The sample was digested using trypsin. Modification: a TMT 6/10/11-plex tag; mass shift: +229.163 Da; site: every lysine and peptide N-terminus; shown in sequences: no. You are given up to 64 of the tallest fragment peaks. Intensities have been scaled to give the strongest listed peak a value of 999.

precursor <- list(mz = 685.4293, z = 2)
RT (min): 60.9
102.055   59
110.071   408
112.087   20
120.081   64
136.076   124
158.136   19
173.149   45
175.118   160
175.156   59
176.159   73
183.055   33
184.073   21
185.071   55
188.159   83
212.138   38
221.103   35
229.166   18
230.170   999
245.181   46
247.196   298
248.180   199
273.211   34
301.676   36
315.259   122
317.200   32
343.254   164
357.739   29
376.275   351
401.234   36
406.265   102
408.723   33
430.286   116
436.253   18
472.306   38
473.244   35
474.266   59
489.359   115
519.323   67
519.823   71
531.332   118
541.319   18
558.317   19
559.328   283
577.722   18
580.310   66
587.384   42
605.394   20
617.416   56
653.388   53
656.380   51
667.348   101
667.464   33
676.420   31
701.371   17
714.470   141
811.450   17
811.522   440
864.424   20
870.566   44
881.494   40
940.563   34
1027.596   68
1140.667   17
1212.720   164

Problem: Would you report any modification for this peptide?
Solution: No modification to report.

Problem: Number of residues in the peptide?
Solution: Length: 8 residues.

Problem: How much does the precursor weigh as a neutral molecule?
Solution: The calculation (m/z − 1.00728) × 2 returns 1368.844 Da.

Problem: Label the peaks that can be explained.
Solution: 376.275 = y1; 489.359 = y2; 617.416 = y3; 714.470 = y4; 357.739 = y4++; 811.522 = y5; 406.265 = y5++; 940.563 = y6; 1027.596 = y7; 343.254 = b1; 430.286 = b2; 559.328 = b3; 656.380 = b4; 881.494 = b6; 541.319 = b3-H2O; 315.259 = a1; 531.332 = a3; 676.420 = precursor-H2O++; 436.253 = PPQI internal; 102.055 = imm. E; 230.170 = whole tag

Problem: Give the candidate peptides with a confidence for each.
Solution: LSEPPQIK, probability 0.99

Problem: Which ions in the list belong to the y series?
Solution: y1, y2, y3, y4, y5, y6 and y7.

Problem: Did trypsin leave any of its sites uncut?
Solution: No.